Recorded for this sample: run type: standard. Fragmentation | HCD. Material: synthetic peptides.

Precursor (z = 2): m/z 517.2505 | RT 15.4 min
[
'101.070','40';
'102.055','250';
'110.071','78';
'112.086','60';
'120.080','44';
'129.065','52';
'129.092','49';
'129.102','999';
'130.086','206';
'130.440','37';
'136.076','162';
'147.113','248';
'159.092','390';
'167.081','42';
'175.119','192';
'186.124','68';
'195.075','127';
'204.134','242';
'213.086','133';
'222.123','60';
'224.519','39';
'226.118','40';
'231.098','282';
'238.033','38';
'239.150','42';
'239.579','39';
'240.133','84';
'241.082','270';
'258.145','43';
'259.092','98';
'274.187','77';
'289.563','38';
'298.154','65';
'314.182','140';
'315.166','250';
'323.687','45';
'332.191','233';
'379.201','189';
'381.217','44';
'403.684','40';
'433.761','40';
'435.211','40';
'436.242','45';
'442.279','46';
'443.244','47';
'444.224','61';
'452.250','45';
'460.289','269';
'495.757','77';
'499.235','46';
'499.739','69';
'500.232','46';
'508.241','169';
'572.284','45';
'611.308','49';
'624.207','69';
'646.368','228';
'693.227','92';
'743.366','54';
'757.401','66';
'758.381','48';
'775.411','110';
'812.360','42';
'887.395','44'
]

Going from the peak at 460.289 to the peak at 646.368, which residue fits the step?
The observed gap, 186.079, agrees with the residue mass of tryptophan (W), 186.079.

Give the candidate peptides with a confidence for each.
EEEWKQGK (high, 99%)

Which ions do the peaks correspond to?
147.11 y(1) +K
204.13 y(2) +G
332.19 y(3) +Q
460.29 y(4) +K
646.37 y(5) +W
323.69 y(5)++
775.41 y(6) +E
259.09 b(2) +EE
887.40 b(7)
129.10 y(1)-H2O
130.09 y(1)-NH3
186.12 y(2)-H2O
314.18 y(3)-H2O
315.17 y(3)-NH3
442.28 y(4)-H2O
757.40 y(6)-H2O
758.38 y(6)-NH3
379.20 y(6)-H2O++
241.08 b(2)-H2O
812.36 b(6)-H2O
102.06 a(1)
231.10 a(2)
508.24 precursor-H2O++
444.22 internal EWK
572.28 internal EWKQ
101.07 Imm-Q
159.09 Imm-W

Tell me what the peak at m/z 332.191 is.
The annotation at m/z 332.191 is y(3), which stands for the last 3 residues (QGK), charge 1+.

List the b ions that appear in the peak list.
b2 and b7.

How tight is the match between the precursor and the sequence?
theoretical_mz=517.2511; error=-1.1 ppm.